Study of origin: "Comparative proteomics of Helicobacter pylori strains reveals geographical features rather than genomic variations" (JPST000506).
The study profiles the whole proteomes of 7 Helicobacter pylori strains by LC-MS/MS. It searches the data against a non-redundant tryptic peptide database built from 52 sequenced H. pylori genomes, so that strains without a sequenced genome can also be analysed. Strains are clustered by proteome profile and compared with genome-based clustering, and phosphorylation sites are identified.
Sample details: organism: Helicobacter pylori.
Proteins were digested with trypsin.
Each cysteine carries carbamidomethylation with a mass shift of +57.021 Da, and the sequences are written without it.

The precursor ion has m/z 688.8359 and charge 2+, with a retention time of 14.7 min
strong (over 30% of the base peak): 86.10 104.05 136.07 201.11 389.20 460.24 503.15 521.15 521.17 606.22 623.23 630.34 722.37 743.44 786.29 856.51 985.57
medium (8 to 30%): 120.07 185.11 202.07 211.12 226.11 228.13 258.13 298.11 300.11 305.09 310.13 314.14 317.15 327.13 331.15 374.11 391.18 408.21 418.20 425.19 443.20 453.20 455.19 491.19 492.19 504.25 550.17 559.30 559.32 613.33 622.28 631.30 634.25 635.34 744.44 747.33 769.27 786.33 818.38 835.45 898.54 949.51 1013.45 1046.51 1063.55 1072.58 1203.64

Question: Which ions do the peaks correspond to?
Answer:
m/z 86.10: imm(L/I)
m/z 258.13: y2-NH3
m/z 305.09: b2
m/z 314.14: internal-ANQ
m/z 374.11: b3-H2O
m/z 389.20: y3
m/z 443.20: y4-NH3
m/z 460.24: y4
m/z 503.15: b4-H2O
m/z 521.17: b4
m/z 559.32: y5
m/z 613.33: y6-NH3
m/z 630.34: y6
m/z 634.25: b5
m/z 743.44: y7
m/z 744.44: y7 M+1
m/z 747.33: b6
m/z 818.38: b7
m/z 856.51: y8
m/z 985.57: y9
m/z 1072.58: y10
m/z 1203.64: y11

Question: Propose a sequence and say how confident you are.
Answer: [Acetyl]-MMSEIIAVANQK
Est. probability: 0.99

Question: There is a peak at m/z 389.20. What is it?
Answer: The signal at m/z 389.20 is annotated y3: the last 3 residues (NQK), charge 1+.

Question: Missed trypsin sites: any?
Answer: There are none.

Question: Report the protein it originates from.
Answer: ParA family protein (C2R72_01155, A0A1V3BKM1, Helicobacter pylori), residues 1 to 12 (shared; other genes: 6).

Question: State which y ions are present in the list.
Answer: y3, y4, y5, y6, y7, y8, y9, y10 and y11.